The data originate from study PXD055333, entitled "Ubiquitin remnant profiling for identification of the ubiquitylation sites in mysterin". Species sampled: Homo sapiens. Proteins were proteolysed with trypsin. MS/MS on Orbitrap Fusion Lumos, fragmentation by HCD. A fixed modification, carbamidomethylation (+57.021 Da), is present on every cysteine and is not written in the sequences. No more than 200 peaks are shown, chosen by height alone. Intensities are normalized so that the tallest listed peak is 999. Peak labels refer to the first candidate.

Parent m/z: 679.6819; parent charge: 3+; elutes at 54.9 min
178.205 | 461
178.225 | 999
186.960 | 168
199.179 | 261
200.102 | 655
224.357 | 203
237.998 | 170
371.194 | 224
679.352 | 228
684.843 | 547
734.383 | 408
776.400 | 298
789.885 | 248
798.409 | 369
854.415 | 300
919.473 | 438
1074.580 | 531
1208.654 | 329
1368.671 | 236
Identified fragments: 1368.671 (y10); 684.843 (y10 2+); 734.383 (y11 2+); 798.409 (y12 2+); 919.473 (y14 2+); 200.102 (b2); 789.885 (y12-NH3 2+); 854.415 (y13-NH3 2+); 371.194 (QIE internal)
Candidate peptides:
- AQIEQVIANCEHK(gg)NLR [0.90]
Chemical formula: C84H141N29O28S; Calculated monoisotopic mass: 2036.0222 Da; Error: +0.8 ppm; Matched intensity: 48%; Bond coverage: 4 of 15; Protein match: Nuclear pore complex protein Nup205 (NUP205, Q92621); Protein's organism: Homo sapiens; Precursor neutral mass: 2036.024 Da; Stretches of unproven order: A1-Q2, I3-E4, I7-R16